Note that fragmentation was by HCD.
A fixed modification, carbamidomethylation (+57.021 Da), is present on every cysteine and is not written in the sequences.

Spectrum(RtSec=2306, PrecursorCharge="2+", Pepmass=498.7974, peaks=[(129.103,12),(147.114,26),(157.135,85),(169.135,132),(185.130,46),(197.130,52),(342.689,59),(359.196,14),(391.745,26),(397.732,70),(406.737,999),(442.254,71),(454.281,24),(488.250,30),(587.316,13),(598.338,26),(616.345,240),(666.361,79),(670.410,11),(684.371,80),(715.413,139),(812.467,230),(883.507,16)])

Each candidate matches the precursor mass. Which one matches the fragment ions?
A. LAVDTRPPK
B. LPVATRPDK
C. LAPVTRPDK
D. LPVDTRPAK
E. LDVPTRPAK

C, LAPVTRPDK. b and y ions matched to peaks: 6 for A, 5 for B, 9 for C, 3 for D and 3 for E.

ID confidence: 0.99
Annotation: 406.74 -> y7++, 616.35 -> y5, 812.47 -> y7, 715.41 -> y6, 169.14 -> int(PV-CO), 157.14 -> a2, 666.36 -> int(PVTRPD), 442.25 -> y8++, 397.73 -> y7-H2O++, 197.13 -> int(PV), 185.13 -> b2, 147.11 -> y1, 598.34 -> y5-H2O, 454.28 -> int(PVTR), 883.51 -> y8, 359.20 -> y3, 129.10 -> y1-H2O